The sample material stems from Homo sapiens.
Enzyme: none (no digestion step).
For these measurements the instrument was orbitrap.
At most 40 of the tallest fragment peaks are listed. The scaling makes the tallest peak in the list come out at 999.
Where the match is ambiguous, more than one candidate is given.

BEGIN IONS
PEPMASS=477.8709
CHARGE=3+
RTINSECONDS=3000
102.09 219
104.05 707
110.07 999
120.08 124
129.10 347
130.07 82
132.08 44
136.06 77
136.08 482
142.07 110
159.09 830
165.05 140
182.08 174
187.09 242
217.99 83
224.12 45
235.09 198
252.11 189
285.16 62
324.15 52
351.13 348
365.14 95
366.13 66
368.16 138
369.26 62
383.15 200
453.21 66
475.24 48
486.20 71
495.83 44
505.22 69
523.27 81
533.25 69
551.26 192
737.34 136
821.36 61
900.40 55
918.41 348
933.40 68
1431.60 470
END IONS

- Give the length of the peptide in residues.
  Number of residues: 11.

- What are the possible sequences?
  MMNHPTNTHWY
P(correct): 0.99

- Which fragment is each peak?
  104.05 is M immonium | 110.07 is H immonium | 136.08 is Y immonium | 159.09 is W immonium | 182.08 is y1 | 224.12 is internal NH-CO | 252.11 is internal NH | 324.15 is internal HW | 368.16 is y2 | 383.15 is internal MNH | 505.22 is y3 | 551.26 is internal PTNTH | 737.34 is internal PTNTHW | 821.36 is y6 | 900.40 is y7-H2O | 918.41 is y7 | 1431.60 is precursor

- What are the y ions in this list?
  y1, y2, y3, y6 and y7.